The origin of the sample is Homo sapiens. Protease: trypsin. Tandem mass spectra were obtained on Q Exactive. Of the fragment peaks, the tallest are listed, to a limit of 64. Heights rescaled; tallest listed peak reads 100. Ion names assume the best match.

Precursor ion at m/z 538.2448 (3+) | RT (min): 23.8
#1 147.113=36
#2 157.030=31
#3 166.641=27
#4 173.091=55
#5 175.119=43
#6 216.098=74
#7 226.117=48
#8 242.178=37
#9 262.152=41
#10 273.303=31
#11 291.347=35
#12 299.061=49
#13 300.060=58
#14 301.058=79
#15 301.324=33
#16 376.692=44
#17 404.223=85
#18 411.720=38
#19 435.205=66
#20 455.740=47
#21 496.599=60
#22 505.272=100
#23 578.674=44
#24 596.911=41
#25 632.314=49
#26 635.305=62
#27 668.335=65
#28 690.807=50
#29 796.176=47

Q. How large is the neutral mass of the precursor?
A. Subtract 1.00728 from the m/z and multiply the result by 3: 1611.713 Da.

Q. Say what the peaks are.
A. {"175.119": "y1 +R", "262.152": "y2 +S", "404.223": "y4 +AA", "505.272": "y5 +T", "668.335": "y6 +Y", "455.740": "y8^2+ +NK", "216.098": "b2 +NT", "690.807": "y12-17^2+"}

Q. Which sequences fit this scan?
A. NTENEDNKYTAASR (99%)

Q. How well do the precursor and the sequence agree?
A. Error 0.0 ppm vs. calculated m/z 538.2448.

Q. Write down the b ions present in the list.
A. b2.

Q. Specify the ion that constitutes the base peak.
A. mz=505.272; ion=y5; description=the last 5 residues (TAASR), charge 1+